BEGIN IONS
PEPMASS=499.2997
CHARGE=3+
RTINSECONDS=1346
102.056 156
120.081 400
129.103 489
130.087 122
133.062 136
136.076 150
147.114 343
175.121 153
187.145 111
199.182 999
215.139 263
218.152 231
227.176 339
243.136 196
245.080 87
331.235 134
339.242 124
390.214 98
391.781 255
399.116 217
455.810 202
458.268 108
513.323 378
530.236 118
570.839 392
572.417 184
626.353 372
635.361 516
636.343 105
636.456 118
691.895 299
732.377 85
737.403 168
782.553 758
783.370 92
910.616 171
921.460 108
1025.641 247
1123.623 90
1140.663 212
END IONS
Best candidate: ILEDN[+0.9840]GAPIKIIAK (prob. 0.99)
Chemical formula: C68H118N16O21
Theoretical neutral mass: 1494.8657 Da
Precursor mass error: +7.7 ppm
Bonds covered: 10 of 13
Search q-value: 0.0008
Protein: Pyruvate kinase (DEACI_2592, A0A8S0WZE6)
Organism: Acididesulfobacillus acetoxydans
Measured neutral mass: 1494.877 Da
Residues the ladder does not order: G6-A7, P8-I9, K10-I11
Fragment assignments: 147.11 y1, 218.15 y2, 331.24 y3, 572.42 y5, 782.55 y7, 391.78 y7(2+), 910.62 y9, 455.81 y9(2+), 1025.64 y10, 513.32 y10(2+), 1140.66 y11, 570.84 y11(2+), 635.36 y12(2+), 691.90 y13(2+), 227.18 b2, 129.10 y1-18, 130.09 y1-17, 1123.62 y11-17, 626.35 y12-18(2+), 199.18 a2, 215.14 int(LE-28), 243.14 int(LE), 245.08 int(ED), 339.24 int(PIK), 102.06 immonium E

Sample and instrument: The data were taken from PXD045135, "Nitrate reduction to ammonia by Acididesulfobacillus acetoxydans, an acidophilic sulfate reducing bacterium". Taxonomy: Acididesulfobacillus acetoxydans. The sample: strain: DSM 29876; material: cells; medium: anoxic basal medium with glycerol and yeast extract; time: mid-exponential phase; treatment: nitrate as electron acceptor (20 mM nitrate). The proteins were cleaved with trypsin. Acquisition details: instrument Orbitrap Exploris 480, fragmentation HCD.